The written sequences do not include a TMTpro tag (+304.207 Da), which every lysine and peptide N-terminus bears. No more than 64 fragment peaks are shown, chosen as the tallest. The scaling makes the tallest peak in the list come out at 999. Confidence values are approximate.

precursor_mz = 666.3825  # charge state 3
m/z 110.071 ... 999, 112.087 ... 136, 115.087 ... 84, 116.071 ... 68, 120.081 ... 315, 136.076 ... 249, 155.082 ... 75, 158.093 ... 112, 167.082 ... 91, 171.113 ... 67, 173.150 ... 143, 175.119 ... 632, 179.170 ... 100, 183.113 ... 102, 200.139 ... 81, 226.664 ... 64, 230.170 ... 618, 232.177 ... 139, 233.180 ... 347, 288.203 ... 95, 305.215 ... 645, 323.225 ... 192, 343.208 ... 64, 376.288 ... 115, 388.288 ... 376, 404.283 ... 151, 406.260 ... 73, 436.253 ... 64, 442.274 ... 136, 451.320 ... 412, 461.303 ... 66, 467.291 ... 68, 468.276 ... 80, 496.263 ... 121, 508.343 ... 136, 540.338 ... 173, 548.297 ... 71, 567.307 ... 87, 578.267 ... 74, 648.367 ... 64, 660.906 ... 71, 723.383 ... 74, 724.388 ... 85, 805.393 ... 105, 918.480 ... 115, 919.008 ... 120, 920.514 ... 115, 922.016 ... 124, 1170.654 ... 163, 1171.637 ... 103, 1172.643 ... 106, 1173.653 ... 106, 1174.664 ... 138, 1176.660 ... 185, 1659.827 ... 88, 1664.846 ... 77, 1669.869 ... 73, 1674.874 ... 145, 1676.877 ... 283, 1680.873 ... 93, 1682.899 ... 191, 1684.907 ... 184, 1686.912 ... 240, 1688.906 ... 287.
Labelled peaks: y1 +R at 175.12 | y5 at 578.27 | y7 +QV at 805.39 | y8 +L at 918.48 | b3 +GEG at 548.30 | b5++ +VK at 540.34 | b7++ +LQ at 660.91 | y1-NH3 at 158.09 | imm. R-NH3 at 112.09 | whole tag at 305.22
Best candidate: GEGVKLQVMANSR
Reliability: 0.90
Formula: C73[13C]14H151N21[15N]4O25S
Calculated mass: 1996.1385 Da
Precursor mass error: -6.4 ppm
Bonds covered: 6 of 12
Neutral mass: 1996.126 Da

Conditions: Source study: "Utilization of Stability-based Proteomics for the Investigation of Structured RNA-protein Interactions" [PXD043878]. Sampled organism(s): Homo sapiens. Sample details: strain: LNCaP; material: nuclear lysate. Digestion: trypsin. MS/MS on Orbitrap Exploris 480, fragmentation by HCD.